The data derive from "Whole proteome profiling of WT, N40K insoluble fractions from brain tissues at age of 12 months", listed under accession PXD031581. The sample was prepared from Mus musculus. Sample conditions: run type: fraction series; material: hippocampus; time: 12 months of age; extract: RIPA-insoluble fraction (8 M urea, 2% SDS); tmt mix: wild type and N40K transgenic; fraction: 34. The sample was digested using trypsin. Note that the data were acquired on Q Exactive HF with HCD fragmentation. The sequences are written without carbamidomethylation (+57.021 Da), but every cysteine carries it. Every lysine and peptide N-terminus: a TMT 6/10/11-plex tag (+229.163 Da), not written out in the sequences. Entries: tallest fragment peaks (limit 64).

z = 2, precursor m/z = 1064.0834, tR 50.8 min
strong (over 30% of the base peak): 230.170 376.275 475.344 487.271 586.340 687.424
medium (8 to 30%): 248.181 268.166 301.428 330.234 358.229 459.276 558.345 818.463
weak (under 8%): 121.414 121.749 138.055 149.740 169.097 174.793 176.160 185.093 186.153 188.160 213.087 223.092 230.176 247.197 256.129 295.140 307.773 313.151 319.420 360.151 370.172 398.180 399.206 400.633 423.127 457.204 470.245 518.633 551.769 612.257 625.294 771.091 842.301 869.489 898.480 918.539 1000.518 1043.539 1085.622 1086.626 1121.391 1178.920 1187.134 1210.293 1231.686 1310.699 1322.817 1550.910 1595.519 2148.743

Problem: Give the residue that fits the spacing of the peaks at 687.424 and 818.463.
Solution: The separation is 131.039, consistent with methionine (M) at residue mass 131.040.

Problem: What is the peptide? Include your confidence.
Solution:
  QEVPSQGSPAVMPDVK: confident

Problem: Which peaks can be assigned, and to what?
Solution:
169.097,int PA
185.093,int PS
213.087,int PD
230.170,tag ion
256.129,int SPA
268.166,int PAV
295.140,int PSQ-H2O
313.151,int PSQ
330.234,a(1)
358.229,b(1)
360.151,int SQGS
370.172,int PSQG
376.275,y(1)
399.206,int PAVM
457.204,int PSQGS
459.276,a(2)
470.245,b(2)-NH3
475.344,y(2)
487.271,b(2)
558.345,a(3)
586.340,b(3)
687.424,y(4)
818.463,y(5)
898.480,b(6)
1085.622,y(8)

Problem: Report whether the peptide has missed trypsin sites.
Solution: None.